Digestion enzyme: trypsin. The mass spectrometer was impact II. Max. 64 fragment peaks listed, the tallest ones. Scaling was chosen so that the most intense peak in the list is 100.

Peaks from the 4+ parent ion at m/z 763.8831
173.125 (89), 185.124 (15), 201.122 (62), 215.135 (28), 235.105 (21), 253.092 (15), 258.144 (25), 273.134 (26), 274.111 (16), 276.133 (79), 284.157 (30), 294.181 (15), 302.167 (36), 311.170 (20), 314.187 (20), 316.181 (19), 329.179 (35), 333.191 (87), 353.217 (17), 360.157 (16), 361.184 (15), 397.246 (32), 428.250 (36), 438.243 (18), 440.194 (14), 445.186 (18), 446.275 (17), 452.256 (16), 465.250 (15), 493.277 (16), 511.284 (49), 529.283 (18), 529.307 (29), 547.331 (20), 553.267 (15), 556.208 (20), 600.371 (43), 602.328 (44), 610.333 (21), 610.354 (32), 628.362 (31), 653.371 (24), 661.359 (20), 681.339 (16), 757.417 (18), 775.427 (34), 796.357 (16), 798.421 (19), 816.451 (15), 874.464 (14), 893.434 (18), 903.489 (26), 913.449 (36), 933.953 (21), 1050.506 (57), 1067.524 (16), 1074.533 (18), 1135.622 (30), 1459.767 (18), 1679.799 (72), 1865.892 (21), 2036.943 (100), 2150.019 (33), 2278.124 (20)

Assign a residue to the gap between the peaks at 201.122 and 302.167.
That is a gap of 101.045, so it matches threonine (T) (residue mass 101.048).

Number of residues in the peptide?
27 amino acid residues.

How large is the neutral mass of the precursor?
Computed: 3051.503 Da. Method: (m/z − 1.00728) × 4.

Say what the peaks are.
333.19 = y2 +WK, 446.28 = y3 +I, 547.33 = y4 +T, 661.36 = y5 +N, 798.42 = y6 +H, 913.45 = y7 +D, 1050.51 = y8 +H, 1679.80 = y14, 1865.89 = y15 +W, 2036.94 = y17 +GN, 2150.02 = y18 +L, 2278.12 = y19 +Q, 201.12 = b2 +TV, 302.17 = b3 +T, 529.31 = b6 +LGG, 628.36 = b7 +V, 775.43 = b8 +F, 903.49 = b9 +Q, 284.16 = b3-H2O, 397.25 = b4-H2O, 511.28 = b6-H2O, 610.35 = b7-H2O, 757.42 = b8-H2O, 173.13 = a2, 600.37 = a7, 253.09 = internal HD, 276.13 = internal FQ, 311.17 = internal NTI-H2O, 329.18 = internal NTI, 361.18 = internal GGVF

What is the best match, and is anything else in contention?
TVTLGGVFQLGNWSELNSVHDHNTIWK
Conf.: firm

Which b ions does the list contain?
b2, b3, b6, b7, b8 and b9.